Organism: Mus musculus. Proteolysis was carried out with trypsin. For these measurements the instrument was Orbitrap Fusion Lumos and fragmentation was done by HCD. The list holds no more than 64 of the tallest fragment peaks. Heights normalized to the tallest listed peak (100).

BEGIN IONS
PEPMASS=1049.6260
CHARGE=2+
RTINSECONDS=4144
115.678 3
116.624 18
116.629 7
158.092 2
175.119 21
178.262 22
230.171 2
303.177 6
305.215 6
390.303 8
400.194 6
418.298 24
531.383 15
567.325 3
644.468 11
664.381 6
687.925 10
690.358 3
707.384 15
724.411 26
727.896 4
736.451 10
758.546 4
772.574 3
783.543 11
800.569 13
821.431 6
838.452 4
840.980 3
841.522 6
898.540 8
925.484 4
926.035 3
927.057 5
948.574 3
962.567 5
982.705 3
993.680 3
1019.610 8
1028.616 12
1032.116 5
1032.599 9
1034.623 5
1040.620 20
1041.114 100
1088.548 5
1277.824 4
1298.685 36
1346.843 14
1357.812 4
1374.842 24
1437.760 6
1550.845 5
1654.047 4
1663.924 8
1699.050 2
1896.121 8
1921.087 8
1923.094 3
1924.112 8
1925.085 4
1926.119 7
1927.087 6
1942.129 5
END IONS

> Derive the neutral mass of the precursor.
2097.237 Da, which is the difference m/z − 1.00728 multiplied by 2.

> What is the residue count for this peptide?
16 residues long.

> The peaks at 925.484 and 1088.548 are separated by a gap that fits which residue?
Gap 163.064: tyrosine (Y), residue mass 163.063.

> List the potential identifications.
(+304.21)-ILIRPLYSNPPLNGAR
Estimated probability: 99%

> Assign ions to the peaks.
175.119 -> y1, 303.177 -> y3, 724.411 -> y7, 838.452 -> y8, 925.484 -> y9, 1088.548 -> y10, 1298.685 -> y12, 727.896 -> y13 2+, 840.980 -> y15 2+, 418.298 -> b1, 531.383 -> b2, 644.468 -> b3, 800.569 -> b4, 1374.842 -> b9, 687.925 -> b9 2+, 736.451 -> b10 2+, 841.522 -> b12 2+, 898.540 -> b13 2+, 927.057 -> b14 2+, 962.567 -> b15 2+, 158.092 -> y1-NH3, 400.194 -> y4-NH3, 707.384 -> y7-NH3, 821.431 -> y8-NH3, 1437.760 -> y13-NH3, 1550.845 -> y14-NH3, 1663.924 -> y15-NH3, 783.543 -> b4-NH3, 993.680 -> b6-NH3, 1357.812 -> b9-NH3, 390.303 -> a1, 772.574 -> a4, 1346.843 -> a9, 1040.620 -> precursor-H2O 2+, 1041.114 -> precursor-NH3 2+, 305.215 -> tag ion

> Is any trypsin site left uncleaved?
Zero.

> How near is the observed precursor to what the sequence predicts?
The calculated m/z comes out at 1049.6264, for an error of -0.4 ppm.